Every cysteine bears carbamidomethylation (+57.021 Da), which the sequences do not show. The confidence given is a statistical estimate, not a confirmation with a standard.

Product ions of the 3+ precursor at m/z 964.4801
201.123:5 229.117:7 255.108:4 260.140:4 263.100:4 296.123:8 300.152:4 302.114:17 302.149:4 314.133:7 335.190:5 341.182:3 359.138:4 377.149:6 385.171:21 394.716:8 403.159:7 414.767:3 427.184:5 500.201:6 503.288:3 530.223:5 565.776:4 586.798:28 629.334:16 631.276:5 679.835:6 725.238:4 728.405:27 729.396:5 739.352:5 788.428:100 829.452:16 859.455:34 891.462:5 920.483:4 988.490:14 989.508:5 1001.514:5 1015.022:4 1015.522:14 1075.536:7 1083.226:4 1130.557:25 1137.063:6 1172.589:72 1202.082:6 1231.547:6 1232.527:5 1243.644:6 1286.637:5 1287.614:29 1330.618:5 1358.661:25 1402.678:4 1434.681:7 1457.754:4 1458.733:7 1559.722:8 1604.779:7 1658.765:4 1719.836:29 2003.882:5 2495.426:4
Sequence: DRPLFVTWDIDVFDPSEAPSTGTAVR
Est. probability: 99%
Modifications: none | Elemental formula: C130H195N33O42 | Error: +1.6 ppm | Explained intensity: 78% | Backbone bonds with an ion: 15 of 25 | From protein: Arginase (TRIADDRAFT_52723, B3RJY7) | Order taken from the database: D1-F5, P19-T21, G22-R26
Peak assignments: y5+ 503.29; y8+ +PST 788.43; y8++ 394.72; y9+ +A 859.46; y10+ +E 988.49; y11+ +S 1075.54; y12+ +P 1172.59; y12++ 586.80; y13+ +D 1287.61; y14+ +F 1434.68; b5+ 629.33; b6+ +V 728.41; b7+ +T 829.45; b8+ +W 1015.52; b9+ +D 1130.56; b9++ 565.78; b10+ +I 1243.64; b11+ +D 1358.66; b11++ 679.84; b12+ +V 1457.75; b13+ +F 1604.78; b14+ +D 1719.84; b2-NH3+ 255.11; int(VT) 201.12; int(DI) 229.12; int(FD) 263.10; int(PSE-H2O) 296.12; int(WD) 302.11; int(PSE) 314.13; int(PSEA) 385.17; int(TWD) 403.16; int(WDID) 530.22

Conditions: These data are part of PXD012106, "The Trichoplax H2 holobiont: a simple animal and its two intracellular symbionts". In terms of species, the sample is from Trichoplax sp. H2. The sample: material: whole animals. Enzymatic digestion was performed using trypsin. Measured on Q Exactive (HCD).